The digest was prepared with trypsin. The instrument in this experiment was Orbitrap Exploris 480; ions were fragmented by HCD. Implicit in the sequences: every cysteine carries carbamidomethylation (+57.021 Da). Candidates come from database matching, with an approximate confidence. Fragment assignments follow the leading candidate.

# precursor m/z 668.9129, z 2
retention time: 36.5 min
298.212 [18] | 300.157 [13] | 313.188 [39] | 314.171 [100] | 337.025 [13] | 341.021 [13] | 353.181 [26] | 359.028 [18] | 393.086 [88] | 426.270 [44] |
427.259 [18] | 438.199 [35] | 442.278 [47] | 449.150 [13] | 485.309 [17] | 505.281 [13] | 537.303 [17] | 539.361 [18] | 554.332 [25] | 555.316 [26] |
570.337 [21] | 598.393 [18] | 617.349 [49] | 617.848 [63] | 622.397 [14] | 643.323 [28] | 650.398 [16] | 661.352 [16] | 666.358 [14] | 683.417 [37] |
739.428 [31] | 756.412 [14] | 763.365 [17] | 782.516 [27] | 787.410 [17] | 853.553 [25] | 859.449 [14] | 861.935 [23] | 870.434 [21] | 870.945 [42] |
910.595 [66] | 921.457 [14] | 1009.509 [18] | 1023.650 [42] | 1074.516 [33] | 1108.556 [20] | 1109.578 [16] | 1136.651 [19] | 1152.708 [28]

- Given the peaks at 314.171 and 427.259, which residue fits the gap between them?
  A residue mass of 113.084, that of leucine or isoleucine (L/I), matches the observed gap of 113.088.

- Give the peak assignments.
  {"y4": 485.309, "y5 +L": 598.393, "y7 +LA": 782.516, "y8 +A": 853.553, "y10 +LG": 1023.650, "y11 +E": 1152.708, "b3 +ALE": 314.171, "b4 +L": 427.259, "b6 +GA": 555.316, "b8 +LA": 739.428, "b6-H2O": 537.303, "b7-H2O": 650.398, "LAL internal": 298.212, "ELG internal": 300.157, "ALQ internal": 313.188, "LALQ internal": 426.270}

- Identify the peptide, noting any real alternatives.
  #1 ALELGALALQIKP: 0.99

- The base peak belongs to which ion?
  Peak m/z 314.171 -> b3: the first 3 residues (ALE), charge 1+.